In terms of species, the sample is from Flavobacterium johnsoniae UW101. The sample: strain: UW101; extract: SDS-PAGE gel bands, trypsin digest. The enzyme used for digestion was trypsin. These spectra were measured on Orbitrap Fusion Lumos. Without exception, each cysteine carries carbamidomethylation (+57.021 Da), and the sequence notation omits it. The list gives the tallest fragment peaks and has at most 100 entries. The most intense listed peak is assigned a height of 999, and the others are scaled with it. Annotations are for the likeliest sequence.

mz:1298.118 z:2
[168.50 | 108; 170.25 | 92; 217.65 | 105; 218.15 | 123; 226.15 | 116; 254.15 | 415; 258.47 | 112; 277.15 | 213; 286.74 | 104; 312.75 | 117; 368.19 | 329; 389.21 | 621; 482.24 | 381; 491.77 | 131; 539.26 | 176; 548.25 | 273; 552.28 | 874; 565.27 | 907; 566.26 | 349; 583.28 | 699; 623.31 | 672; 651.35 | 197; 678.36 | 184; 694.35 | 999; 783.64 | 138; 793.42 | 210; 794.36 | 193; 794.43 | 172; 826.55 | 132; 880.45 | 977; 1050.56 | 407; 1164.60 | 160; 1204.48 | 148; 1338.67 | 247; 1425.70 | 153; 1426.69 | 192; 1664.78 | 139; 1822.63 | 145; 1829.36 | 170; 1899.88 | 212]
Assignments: y2+ at 218.15; a2+ at 226.15; b2+ at 254.15; b3+ at 368.19; y4+ at 389.21; b4+ at 482.24; y5+ at 552.28; b5-H2O+ at 565.27; b5-NH3+ at 566.26; b5+ at 583.28; y6+ at 623.31; b6-H2O+ at 678.36; y7+ at 694.35; y8+ at 793.42; y9+ at 880.45; y11+ at 1050.56; y12+ at 1164.60; y14+ at 1338.67; y15+ at 1425.70; y15+ iso1 at 1426.69; y21+ at 1899.88
Proposed peptides: {"[Delta:H(2)C(2)]-INNNTIDGGGSTSSSNGISVAAYGNAK": "probable, 90%"}
Modified residues: an acetaldehyde adduct on the N-terminus
Matched intensity: 76%
Backbone bonds with an ion: 16 of 26
Taxon: Flavobacterium johnsoniae
Neutral mass: 2594.221 Da